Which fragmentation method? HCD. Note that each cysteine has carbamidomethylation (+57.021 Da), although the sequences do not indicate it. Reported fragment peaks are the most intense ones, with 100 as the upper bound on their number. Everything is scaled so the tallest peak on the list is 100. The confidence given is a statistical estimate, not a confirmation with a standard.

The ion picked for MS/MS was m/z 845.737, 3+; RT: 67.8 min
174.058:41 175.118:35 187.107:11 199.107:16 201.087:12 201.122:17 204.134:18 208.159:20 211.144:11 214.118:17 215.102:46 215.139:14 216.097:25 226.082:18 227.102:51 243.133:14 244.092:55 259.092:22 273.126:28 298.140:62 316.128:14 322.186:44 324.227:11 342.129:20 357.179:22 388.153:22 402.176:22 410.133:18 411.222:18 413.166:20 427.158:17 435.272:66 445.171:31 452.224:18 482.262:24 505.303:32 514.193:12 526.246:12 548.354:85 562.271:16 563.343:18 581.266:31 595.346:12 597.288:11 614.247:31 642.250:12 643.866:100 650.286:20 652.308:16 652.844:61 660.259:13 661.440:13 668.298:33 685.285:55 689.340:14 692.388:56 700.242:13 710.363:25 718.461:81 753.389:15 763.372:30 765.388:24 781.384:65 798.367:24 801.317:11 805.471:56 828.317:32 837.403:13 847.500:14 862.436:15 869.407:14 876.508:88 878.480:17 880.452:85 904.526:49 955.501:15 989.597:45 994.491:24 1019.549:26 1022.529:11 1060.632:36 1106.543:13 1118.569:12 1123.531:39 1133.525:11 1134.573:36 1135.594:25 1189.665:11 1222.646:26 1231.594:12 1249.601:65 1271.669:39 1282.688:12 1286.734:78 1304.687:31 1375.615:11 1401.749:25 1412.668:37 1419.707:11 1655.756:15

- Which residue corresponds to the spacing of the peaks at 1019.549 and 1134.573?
  Gap: 115.024 | Match: aspartate (D) | Residue mass: 115.027

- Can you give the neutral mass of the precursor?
  The m/z less the proton mass (1.00728), all multiplied by 3, is 2534.189 Da.

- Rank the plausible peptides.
  1. HTNVESLVNEYDDN[+0.9840]GEGIILFR (0.99)

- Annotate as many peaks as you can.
  175.118 y1
226.082 int. GEG-18
244.092 int. GEG
322.186 y2
435.272 y3
452.224 b4
548.354 y4
562.271 b10(2+)
581.266 b5
650.286 b6-18
661.440 y5
668.298 b6
718.461 y6
753.389 a7
763.372 b7-18
781.384 b7
847.500 y7
862.436 b8-18
869.407 y15-17(2+)
880.452 b8
904.526 y8
994.491 b9
1019.549 y9
1123.531 b10
1134.573 y10
1231.594 y11-18
1249.601 y11
1412.668 y12
1655.756 y14

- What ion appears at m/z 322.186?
  At m/z 322.186: y2, corresponding to the last 2 residues (FR), charge 1+.

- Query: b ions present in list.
  b4, b5, b6, b7, b8, b9 and b10.

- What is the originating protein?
  Protein disulfide-isomerase A3 (PDIA3, P30101), residues 186 to 207.